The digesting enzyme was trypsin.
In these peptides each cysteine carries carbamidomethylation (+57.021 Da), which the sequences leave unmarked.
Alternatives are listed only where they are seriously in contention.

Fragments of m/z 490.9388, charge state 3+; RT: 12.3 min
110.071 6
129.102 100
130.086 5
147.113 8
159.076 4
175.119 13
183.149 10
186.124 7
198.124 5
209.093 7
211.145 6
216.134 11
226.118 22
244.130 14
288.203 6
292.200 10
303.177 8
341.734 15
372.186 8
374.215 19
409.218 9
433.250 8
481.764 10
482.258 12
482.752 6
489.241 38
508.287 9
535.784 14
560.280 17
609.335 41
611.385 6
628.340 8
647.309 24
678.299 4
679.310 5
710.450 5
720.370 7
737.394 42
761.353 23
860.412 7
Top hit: SKGKPIVNSADAAGR (confidence 99%)
PTMs: none
Theoretical neutral mass: 1469.7950 Da
Error: -0.3 ppm
Cleavages seen: 10 of 14
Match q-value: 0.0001
Measured neutral mass: 1469.795 Da
Order not shown by the fragments: S1-K2, G3-K4, P5-I6, A13-G14
Fragment ions:
175.119  y1
198.124  b2-H2O
216.134  b2
303.177  y3
372.186  internal-VNSA
374.215  y4
489.241  y5
535.784  y11(2+)
560.280  y6
611.385  b6
628.340  y13(2+)
647.309  y7
710.450  b7
761.353  y8
860.412  y9